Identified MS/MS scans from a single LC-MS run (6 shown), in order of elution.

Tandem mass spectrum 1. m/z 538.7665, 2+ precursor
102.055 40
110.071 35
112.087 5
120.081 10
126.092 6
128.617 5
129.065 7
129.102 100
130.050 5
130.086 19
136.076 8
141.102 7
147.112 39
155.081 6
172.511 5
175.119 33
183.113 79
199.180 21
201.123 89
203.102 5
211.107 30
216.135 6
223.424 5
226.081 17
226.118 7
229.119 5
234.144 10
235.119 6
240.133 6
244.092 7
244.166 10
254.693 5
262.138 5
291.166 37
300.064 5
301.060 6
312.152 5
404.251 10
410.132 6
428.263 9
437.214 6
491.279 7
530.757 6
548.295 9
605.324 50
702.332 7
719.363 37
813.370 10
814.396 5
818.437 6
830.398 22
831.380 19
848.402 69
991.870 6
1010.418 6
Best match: EVENGGSLGSK - 0.99
Monoisotopic mass: 1075.5146 Da
Matched intensity: 64%
Backbone bonds with an ion: 9 of 10
Order not shown by the fragments: E1-V2
Annotation: 147.112 (y1) | 234.144 (y2) | 291.166 (y3) | 404.251 (y4) | 491.279 (y5) | 548.295 (y6) | 605.324 (y7) | 719.363 (y8) | 848.402 (y9) | 229.119 (b2) | 129.102 (y1-18) | 130.086 (y1-17) | 216.135 (y2-18) | 702.332 (y8-17) | 830.398 (y9-18) | 831.380 (y9-17) | 211.107 (b2-18) | 102.055 (a1) | 201.123 (a2) | 226.081 (int. EN-18) | 244.092 (int. EN)

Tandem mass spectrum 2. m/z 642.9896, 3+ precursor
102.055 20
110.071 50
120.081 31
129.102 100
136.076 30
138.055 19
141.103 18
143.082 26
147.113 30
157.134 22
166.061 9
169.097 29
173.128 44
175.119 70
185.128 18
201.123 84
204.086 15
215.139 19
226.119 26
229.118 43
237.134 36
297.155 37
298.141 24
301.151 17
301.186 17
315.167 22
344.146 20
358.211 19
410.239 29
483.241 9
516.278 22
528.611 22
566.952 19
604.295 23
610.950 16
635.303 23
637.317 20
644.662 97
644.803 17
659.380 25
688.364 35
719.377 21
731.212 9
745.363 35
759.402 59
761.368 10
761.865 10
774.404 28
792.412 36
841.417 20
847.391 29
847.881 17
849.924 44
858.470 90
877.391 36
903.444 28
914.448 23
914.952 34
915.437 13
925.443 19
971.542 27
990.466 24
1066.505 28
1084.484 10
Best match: VEDFKNKYEDEINKR - 0.99
Monoisotopic mass: 1925.9483 Da
Matched intensity: 34%
Backbone bonds with an ion: 8 of 14
Order not shown by the fragments: F4-K7, E11-K14
Annotation: 175.119 (y1) | 659.380 (y5) | 774.404 (y6) | 903.444 (y7) | 1066.505 (y8) | 792.412 (y12^2) | 528.611 (y12^3) | 849.924 (y13^2) | 566.952 (y13^3) | 914.448 (y14^2) | 229.118 (b2) | 344.146 (b3) | 841.417 (y13-17^2) | 301.151 (b5-18^2) | 201.123 (a2) | 637.317 (prec-17^3) | 102.055 (E immonium) | 120.081 (F immonium) | 136.076 (Y immonium) | 914.952 (y14^2 M+1)

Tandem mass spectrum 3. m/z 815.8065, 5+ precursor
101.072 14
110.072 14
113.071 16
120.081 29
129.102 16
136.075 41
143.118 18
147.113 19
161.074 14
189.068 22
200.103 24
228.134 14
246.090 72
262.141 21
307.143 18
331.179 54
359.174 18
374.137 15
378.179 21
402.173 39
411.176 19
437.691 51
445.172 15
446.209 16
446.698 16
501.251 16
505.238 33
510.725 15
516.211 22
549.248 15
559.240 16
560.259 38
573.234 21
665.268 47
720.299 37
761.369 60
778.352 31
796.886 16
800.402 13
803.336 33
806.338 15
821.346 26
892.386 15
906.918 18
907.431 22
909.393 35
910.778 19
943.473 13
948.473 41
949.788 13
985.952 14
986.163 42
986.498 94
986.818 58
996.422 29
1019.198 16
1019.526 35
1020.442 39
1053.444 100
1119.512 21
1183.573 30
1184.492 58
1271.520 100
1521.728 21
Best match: PM[+15.9949]EAAGFTAQVIILNHPGQISAGYAPVLDC[+57.0215]HTAHIAC[+57.0215]K - 0.99
Monoisotopic mass: 4073.9914 Da
Matched intensity: 46%
Backbone bonds with an ion: 21 of 37
Order not shown by the fragments: P1-E3, L14-H16, P17-I20, S21-A22, G23-Y24, P26-D29, C30-H31, T32-I35
Annotation: 147.113 (y1) | 307.143 (y2) | 378.179 (y3) | 800.402 (y7) | 549.248 (y9^2) | 1521.728 (y13) | 761.369 (y13^2) | 796.886 (y14^2) | 906.918 (y16^2) | 985.952 (y18^2) | 1183.573 (y22^2) | 910.778 (y25^3) | 948.473 (y26^3) | 986.163 (y27^3) | 1019.198 (y28^3) | 374.137 (b3) | 445.172 (b4) | 516.211 (b5) | 573.234 (b6) | 720.299 (b7) | 821.346 (b8) | 892.386 (b9) | 1020.442 (b10) | 1119.512 (b11) | 129.102 (y1-18) | 803.336 (b8-18) | 200.103 (int. AAG) | 101.072 (Q immonium) | 110.072 (H immonium) | 120.081 (F immonium) | 136.075 (Y immonium) | 986.498 (y27^3 M+1) | 1019.526 (y28^3 M+1)
Apparently also in the isolation window: GMGLSMGSMIC[+57.0215]GWDK [z=2] - 189.068 (b2) | 246.090 (b3) | 262.141 (y2) | 359.174 (b4) | 446.209 (b5) | 505.238 (y4) | 665.268 (y5) | 778.352 (y6) | 909.393 (y7) | 996.422 (y8) | 1053.444 (y9) | 1184.492 (y10) | 1271.520 (y11)

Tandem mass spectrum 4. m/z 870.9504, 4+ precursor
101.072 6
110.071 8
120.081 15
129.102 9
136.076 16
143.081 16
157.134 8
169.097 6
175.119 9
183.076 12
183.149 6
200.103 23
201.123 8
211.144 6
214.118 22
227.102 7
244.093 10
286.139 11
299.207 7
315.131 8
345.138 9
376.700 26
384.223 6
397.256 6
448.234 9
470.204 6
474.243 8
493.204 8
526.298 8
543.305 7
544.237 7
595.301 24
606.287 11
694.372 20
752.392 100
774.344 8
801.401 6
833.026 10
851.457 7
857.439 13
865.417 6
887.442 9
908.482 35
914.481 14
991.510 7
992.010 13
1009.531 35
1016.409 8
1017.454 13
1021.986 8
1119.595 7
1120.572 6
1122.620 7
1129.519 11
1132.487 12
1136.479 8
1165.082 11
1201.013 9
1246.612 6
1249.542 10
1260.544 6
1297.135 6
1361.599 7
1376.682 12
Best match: AQDQTQDTQLITVDEKLDITTLTGVPEEHIK picked at isotope +1 - 0.90
Monoisotopic mass: 3478.7679 Da
Matched intensity: 49%
Backbone bonds with an ion: 12 of 30
Order not shown by the fragments: A1-Q2, Q4-T5, Q6-L10, T12-T21, P26-E27, H29-K31
Annotation: 397.256 (y3) | 526.298 (y4) | 752.392 (y6) | 376.700 (y6^2) | 851.457 (y7) | 908.482 (y8) | 1009.531 (y9) | 1122.620 (y10) | 1119.595 (y20^2) | 200.103 (b2) | 315.131 (b3) | 544.237 (b5) | 1129.519 (b10) | 129.102 (y1-18) | 991.510 (y9-18) | 183.076 (b2-17) | 201.123 (int. TV) | 227.102 (int. PE) | 244.093 (int. QD) | 345.138 (int. DQT) | 493.204 (int. PEEH) | 606.287 (int. PEEHI) | 101.072 (Q immonium) | 110.071 (H immonium)

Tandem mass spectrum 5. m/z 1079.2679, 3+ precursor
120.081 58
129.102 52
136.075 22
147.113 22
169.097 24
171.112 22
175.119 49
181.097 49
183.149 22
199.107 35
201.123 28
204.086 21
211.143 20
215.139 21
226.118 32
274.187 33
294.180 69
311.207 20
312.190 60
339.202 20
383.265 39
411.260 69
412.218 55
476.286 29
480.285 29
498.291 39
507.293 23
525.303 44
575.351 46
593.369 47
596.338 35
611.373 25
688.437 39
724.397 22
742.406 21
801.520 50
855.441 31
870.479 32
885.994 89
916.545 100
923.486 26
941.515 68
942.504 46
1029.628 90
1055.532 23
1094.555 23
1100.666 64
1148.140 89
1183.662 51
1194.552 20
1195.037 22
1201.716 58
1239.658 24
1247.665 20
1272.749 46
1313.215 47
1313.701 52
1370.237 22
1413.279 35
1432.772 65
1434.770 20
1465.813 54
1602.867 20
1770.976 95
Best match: PTLVSIMQAPADKIPAGLC[+57.0215]ATAIDILTTVVR - 0.99
Monoisotopic mass: 3234.7720 Da
Matched intensity: 78%
Backbone bonds with an ion: 21 of 30
Order not shown by the fragments: P1-T2, P10-I14, P15-A16, G17-L18, T27-V29
Annotation: 175.119 (y1) | 274.187 (y2) | 575.351 (y5) | 688.437 (y6) | 801.520 (y7) | 916.545 (y8) | 1029.628 (y9) | 1100.666 (y10) | 1201.716 (y11) | 1272.749 (y12) | 1432.772 (y13) | 1602.867 (y15) | 1770.976 (y17) | 885.994 (y17^2) | 1148.140 (y22^2) | 1183.662 (y23^2) | 1313.215 (y25^2) | 1413.279 (y27^2) | 199.107 (b2) | 312.190 (b3) | 411.260 (b4) | 498.291 (b5) | 611.373 (b6) | 742.406 (b7) | 870.479 (b8) | 941.515 (b9) | 1465.813 (b14) | 181.097 (b2-18) | 294.180 (b3-18) | 480.285 (b5-18) | 593.369 (b6-18) | 724.397 (b7-18) | 923.486 (b9-18) | 171.112 (a2) | 383.265 (a4) | 169.097 (int. AP) | 183.149 (int. IP-28) | 201.123 (int. SI) | 211.143 (int. IP) | 215.139 (int. TL) | 226.118 (int. PAG) | 339.202 (int. IPAG) | 412.218 (int. PADK) | 525.303 (int. PADKI)

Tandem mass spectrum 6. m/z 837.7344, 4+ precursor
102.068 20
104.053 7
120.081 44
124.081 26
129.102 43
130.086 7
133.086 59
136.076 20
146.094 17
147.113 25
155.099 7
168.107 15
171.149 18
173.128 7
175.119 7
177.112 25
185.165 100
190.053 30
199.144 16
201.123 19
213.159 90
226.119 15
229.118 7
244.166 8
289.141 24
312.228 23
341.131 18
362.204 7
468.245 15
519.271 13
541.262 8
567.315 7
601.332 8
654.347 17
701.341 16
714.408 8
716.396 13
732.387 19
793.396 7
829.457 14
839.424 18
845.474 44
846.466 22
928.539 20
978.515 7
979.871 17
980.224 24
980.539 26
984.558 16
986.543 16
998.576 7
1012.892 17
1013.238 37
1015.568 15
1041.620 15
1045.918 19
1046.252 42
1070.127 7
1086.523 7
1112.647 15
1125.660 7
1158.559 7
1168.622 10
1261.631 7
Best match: LVVVDENDVVKGIVSLSDILQALVLTGGEKKP - 0.90
Monoisotopic mass: 3346.8963 Da
Matched intensity: 32%
Backbone bonds with an ion: 10 of 31
Order not shown by the fragments: L1-V2, D5-I13, V14-Q21, T26-K30, K31-P32
Annotation: 244.166 (y2) | 716.396 (y7) | 829.457 (y8) | 928.539 (y9) | 1041.620 (y10) | 1112.647 (y11) | 984.558 (y19^2) | 979.871 (y28^3) | 1012.892 (y29^3) | 1045.918 (y30^3) | 213.159 (b2) | 312.228 (b3) | 185.165 (a2) | 1046.252 (y30^3 M+1)

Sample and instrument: The sample analysed here came from Homo sapiens. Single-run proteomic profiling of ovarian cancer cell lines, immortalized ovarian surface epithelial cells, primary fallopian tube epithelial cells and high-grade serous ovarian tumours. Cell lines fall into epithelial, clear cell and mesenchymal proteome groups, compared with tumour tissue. Sample conditions: material: cell line; strain: OVCA433. The peptide ions were fragmented by HCD.